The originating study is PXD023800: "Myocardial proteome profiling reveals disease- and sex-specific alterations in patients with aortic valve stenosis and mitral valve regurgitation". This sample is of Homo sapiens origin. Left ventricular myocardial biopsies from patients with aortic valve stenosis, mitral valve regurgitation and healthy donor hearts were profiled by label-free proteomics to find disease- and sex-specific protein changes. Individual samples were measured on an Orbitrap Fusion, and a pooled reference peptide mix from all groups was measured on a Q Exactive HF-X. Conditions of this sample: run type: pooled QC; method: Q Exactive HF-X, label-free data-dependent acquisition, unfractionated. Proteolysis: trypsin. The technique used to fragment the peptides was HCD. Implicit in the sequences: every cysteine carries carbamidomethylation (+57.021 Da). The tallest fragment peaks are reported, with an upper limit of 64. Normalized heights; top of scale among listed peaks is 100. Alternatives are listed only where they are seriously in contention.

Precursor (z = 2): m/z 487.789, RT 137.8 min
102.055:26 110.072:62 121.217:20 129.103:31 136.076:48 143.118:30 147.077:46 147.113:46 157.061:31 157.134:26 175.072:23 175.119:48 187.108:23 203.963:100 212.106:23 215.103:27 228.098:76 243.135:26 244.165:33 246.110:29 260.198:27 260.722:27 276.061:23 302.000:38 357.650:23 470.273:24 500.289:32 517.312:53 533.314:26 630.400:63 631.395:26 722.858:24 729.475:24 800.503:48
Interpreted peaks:
* 147.113 = y_1
* 260.198 = y_2
* 517.312 = y_4
* 630.400 = y_5
* 729.475 = y_6
* 800.503 = y_7
* 175.072 = b_2
* 246.110 = b_3
* 129.103 = y_1-H2O
* 500.289 = y_4-NH3
* 157.061 = b_2-H2O
* 228.098 = b_3-H2O
* 147.077 = a_2
Candidates:
#1 SSAVLAWLK (99%)
Mods: none; Formula: C46H75N11O12; Monoisotopic mass: 973.5597 Da; Share of listed intensity explained: 43%; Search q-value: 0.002; Protein's organism: Homo sapiens; Stretches of unproven order: A6-W7